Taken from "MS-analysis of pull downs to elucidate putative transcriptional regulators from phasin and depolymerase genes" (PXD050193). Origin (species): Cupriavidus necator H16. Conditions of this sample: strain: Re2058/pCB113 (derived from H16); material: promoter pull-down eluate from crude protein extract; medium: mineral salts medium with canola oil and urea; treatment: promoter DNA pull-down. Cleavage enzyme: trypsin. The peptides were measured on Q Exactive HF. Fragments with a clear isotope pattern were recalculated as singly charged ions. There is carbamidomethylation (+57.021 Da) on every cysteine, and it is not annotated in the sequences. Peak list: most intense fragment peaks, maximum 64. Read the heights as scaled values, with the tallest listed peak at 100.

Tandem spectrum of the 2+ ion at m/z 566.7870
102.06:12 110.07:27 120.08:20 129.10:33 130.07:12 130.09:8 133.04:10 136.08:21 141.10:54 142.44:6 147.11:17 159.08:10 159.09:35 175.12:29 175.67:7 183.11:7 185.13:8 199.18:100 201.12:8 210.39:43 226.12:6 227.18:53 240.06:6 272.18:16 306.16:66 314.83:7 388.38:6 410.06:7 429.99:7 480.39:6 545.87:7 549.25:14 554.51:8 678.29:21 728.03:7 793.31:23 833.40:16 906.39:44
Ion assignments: [(175.12, "y1+"), (306.16, "y2+"), (549.25, "y5+"), (678.29, "y6+"), (793.31, "y7+"), (227.18, "b2+"), (199.18, "a2+"), (102.06, "imm(E)")]
Possible identities:
1. LLLDEGADMR: 0.99
Modifications: none
Precursor mass error: +0.0 ppm
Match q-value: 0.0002
Precursor neutral mass: 1131.559 Da
Order taken from the database: G6-D8